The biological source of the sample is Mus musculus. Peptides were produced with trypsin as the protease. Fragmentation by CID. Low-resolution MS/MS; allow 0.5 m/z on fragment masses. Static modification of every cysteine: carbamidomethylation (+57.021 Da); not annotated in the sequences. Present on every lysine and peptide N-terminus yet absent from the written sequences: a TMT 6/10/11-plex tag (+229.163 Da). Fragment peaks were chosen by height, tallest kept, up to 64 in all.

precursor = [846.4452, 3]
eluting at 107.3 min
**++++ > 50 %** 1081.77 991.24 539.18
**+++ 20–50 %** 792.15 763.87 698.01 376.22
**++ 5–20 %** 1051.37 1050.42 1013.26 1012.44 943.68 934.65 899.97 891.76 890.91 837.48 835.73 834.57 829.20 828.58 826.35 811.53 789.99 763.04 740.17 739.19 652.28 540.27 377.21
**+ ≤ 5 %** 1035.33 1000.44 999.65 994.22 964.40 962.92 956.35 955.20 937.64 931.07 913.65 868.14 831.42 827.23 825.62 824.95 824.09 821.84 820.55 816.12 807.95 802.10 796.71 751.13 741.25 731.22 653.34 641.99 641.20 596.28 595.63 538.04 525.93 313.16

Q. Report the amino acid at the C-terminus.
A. K (lysine).

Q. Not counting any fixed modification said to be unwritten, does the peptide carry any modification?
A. The answer is no.

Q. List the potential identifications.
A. YNSMVLICALMGSESLYK, probability 0.99

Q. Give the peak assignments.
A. 376.22 = y1 | 377.21 = y1 isotope | 539.18 = y2 | 540.27 = y2 isotope | 641.20 = b9(2+) | 652.28 = y3 | 653.34 = y3 isotope | 698.01 = b10(2+) | 739.19 = y4 | 740.17 = y4 isotope | 763.87 = b11(2+) | 792.15 = b12(2+) | 835.73 = b13(2+) | 890.91 = b14-H2O(2+) | 899.97 = b14(2+) | 943.68 = b15(2+) | 1012.44 = y7 | 1013.26 = y7 isotope | 1050.42 = b7 | 1051.37 = b7 isotope | 1081.77 = b17(2+)